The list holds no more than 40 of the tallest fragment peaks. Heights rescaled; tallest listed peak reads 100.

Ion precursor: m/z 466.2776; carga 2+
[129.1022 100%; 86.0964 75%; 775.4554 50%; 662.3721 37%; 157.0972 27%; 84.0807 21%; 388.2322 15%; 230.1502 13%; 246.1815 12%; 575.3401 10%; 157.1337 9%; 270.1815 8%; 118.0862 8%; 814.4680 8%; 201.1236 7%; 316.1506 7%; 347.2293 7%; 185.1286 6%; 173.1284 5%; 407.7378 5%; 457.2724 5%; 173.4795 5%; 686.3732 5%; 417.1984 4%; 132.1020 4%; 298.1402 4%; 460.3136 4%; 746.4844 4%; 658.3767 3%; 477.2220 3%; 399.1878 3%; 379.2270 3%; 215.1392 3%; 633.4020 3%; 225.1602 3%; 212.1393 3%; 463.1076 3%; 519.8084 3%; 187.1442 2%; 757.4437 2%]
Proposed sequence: GVLSDLTKV
Match confidence: 0.99
Molecular formula: C41H74N10O14; Theoretical neutral mass: 930.5386 Da; Precursor mass error: +2.2 ppm; Matched intensity: 91%; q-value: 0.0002; Protein: Tetraspanin-14 (TSPAN14, Q8NG11); Taxon: Homo sapiens; Order not shown by the fragments: G1-V2
Fragment annotation: 84.08 (Imm-K-NH3), 86.10 (Imm-L/I), 118.09 (y1), 129.10 (a2), 157.10 (b2), 173.13 (LS-CO internal), 187.14 (LT-CO internal), 201.12 (LS internal), 212.14 (TK-H2O internal), 215.14 (LT internal), 230.15 (TK internal), 246.18 (y2), 270.18 (b3), 298.14 (LSD-H2O internal), 316.15 (LSD internal), 347.23 (y3), 379.23 (y7-H2O²⁺), 388.23 (y7²⁺), 407.74 (b8²⁺), 417.20 (SDLT internal), 457.27 (parent-H2O²⁺), 460.31 (y4), 575.34 (y5), 658.38 (a7), 662.37 (y6), 686.37 (b7), 757.44 (y7-H2O), 775.46 (y7), 814.47 (b8)

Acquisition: This sample is of Homo sapiens origin. Recorded for this sample: run type: fraction series; strain: SK-N-MC expressing HLA-A*02:01; material: cells; health: Ewing sarcoma; treatment: interferon gamma; dose: 100 IU/mL; time: 24 h; extract: HLA class I peptides (bb7.2 immunoprecipitation); fraction: 5. Protease: none. Spectra from Orbitrap Fusion, fragmentation method HCD.